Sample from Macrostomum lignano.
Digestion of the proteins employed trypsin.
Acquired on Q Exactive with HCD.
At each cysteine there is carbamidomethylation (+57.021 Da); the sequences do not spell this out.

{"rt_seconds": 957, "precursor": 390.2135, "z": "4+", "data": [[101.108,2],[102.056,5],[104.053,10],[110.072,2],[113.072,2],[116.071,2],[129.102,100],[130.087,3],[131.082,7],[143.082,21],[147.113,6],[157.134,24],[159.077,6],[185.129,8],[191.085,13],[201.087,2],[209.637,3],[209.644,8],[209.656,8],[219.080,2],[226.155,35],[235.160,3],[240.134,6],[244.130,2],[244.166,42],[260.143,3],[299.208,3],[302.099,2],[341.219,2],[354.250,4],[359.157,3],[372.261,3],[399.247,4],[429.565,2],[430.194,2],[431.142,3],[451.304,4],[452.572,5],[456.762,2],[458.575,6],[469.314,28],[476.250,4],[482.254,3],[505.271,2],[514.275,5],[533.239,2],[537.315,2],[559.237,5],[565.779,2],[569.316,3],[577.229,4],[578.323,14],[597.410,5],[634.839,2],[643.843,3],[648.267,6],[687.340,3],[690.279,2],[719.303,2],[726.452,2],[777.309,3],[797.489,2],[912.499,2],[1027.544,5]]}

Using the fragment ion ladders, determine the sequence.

Charge 4+ and m/z 390.2135 put the neutral mass of the precursor at 1556.825 Da.

With water plus a proton (19.018) as the starting point, the y ladder from the C-terminus reads:
y1 147.113: +128.095 = K
y2 244.166: +97.053 = P
y3 372.261: +128.095 = K
y4 469.314: +97.053 = P
y5 597.410: +128.096 = K
y6 726.452: +129.042 = E
y7 797.489: +71.037 = A
y9 1027.544: +230.055 = tentatively D + D
What remains between the final y ion and the whole peptide (MH+)? 530.29 = a stretch of undetermined residues

Reading, N- to C-terminus: [530.29][230.055]AEKPKPK (unresolved stretches are given as masses).

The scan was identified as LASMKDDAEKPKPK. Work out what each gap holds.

LASMK accounts for the 530.29 gap (calc. 530.289).
DD accounts for the 230.055 gap (calc. 230.054).
Total: 1556.823 Da calculated, 1556.825 Da from the precursor.

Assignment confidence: 0.99
Fragment assignments:
  101.108 Imm-K
  102.056 Imm-E
  104.053 Imm-M
  129.102 y1-H2O
  130.087 y1-NH3
  131.082 int AS-CO
  147.113 y1
  157.134 a2
  159.077 int AS
  185.129 b2
  191.085 int SM-CO
  201.087 int AE
  219.080 int SM
  226.155 y2-H2O
  235.160 y4++
  244.130 int KD
  244.166 y2
  260.143 int MK
  299.208 y5++
  302.099 int DDA
  354.250 y3-H2O
  359.157 int KDD
  372.261 y3
  399.247 y7++
  429.565 y11+++
  430.194 int KDDA
  431.142 int DDAE
  451.304 y4-H2O
  456.762 y8++
  458.575 y12+++
  469.314 y4
  482.254 y13+++
  505.271 y9-H2O++
  514.275 y9++
  569.316 y10-H2O++
  578.323 y10++
  597.410 y5
  634.839 y11-H2O++
  643.843 y11++
  726.452 y6
  797.489 y7
  1027.544 y9